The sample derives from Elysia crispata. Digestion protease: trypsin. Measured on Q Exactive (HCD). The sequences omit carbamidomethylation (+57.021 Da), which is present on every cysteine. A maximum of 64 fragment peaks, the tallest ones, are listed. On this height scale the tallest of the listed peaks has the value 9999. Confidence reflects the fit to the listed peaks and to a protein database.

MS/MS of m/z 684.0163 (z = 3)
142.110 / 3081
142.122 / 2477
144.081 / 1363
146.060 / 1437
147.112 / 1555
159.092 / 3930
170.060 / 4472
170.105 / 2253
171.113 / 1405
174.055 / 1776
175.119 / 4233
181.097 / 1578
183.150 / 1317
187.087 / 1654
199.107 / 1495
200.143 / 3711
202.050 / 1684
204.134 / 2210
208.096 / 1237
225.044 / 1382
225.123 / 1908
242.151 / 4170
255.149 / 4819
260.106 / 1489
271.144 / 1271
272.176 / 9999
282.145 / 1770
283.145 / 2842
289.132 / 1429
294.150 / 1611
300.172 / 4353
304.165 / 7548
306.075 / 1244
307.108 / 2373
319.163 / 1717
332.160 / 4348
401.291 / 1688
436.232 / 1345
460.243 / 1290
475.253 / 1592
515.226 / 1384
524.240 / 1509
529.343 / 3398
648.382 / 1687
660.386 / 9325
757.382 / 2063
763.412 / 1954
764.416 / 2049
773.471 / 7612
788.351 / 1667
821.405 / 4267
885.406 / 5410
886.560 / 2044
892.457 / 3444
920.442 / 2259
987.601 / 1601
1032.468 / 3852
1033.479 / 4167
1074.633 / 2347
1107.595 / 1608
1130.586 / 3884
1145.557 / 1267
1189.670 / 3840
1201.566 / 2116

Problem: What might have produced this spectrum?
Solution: LQESDCKDSTLIMQLLR (prob. 99%)

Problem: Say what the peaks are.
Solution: 175.119: y(1) | 225.123: b(2)-NH3 | 242.151: b(2) | 401.291: y(3) | 529.343: y(4) | 660.386: y(5) | 773.471: y(6) | 886.560: y(7) | 987.601: y(8) | 1074.633: y(9) | 1189.670: y(10)

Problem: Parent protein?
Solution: 14-3-3 domain-containing protein (RRG08_023379, A0AAE1BD22), residues 229 to 245.

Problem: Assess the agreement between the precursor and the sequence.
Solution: Calculation gives m/z 684.0151, hence an error of +1.8 ppm.

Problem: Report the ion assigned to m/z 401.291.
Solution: m/z 401.291: y(3), the last 3 residues (LLR), charge 1+.